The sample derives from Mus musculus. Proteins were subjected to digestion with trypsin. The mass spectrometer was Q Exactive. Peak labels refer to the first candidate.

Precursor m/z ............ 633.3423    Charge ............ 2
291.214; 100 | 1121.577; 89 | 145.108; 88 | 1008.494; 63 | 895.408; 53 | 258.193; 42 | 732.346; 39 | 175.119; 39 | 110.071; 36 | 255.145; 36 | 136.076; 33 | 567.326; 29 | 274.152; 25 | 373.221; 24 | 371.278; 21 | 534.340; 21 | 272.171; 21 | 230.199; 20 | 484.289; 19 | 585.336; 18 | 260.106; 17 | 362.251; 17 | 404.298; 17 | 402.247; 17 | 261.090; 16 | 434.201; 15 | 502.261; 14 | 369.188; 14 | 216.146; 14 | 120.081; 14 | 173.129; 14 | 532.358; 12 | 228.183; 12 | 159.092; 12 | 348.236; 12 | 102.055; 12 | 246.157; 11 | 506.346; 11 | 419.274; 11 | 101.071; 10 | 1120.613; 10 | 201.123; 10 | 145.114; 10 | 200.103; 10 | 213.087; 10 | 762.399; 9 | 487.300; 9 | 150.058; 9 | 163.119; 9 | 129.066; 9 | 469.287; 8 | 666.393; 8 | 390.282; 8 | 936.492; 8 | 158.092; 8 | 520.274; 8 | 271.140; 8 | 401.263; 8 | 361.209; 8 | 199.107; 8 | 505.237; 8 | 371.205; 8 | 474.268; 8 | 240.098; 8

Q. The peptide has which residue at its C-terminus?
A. Arginine (R)

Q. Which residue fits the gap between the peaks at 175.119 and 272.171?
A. The gap equals 97.052 and corresponds to proline (P), which has a residue mass of 97.053.

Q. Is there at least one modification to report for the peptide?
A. Yep: an iTRAQ 4-plex tag on the N-terminus and carbamidomethylation on C6.

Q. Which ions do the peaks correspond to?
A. {"136.08": "Y immonium", "145.11": "cleaved tag", "158.09": "y1-NH3", "175.12": "y1", "230.20": "a1", "255.15": "y2-NH3", "258.19": "b1", "272.17": "y2", "369.19": "y3-NH3", "371.28": "b2", "506.35": "a3", "534.34": "b3", "732.35": "y6", "895.41": "y7", "1008.49": "y8"}

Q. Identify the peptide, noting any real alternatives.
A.
  [iTRAQ4plex]-LLYVSC[Carbamidomethyl]NPR [99%]

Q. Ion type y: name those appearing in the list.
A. y1, y2, y6, y7 and y8.

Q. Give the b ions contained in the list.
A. b1, b2 and b3.

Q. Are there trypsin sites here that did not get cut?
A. Zero missed sites.

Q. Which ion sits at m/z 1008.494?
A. mz=1008.494; ion=y8; description=the last 8 residues (LYVSCNPR), charge 1+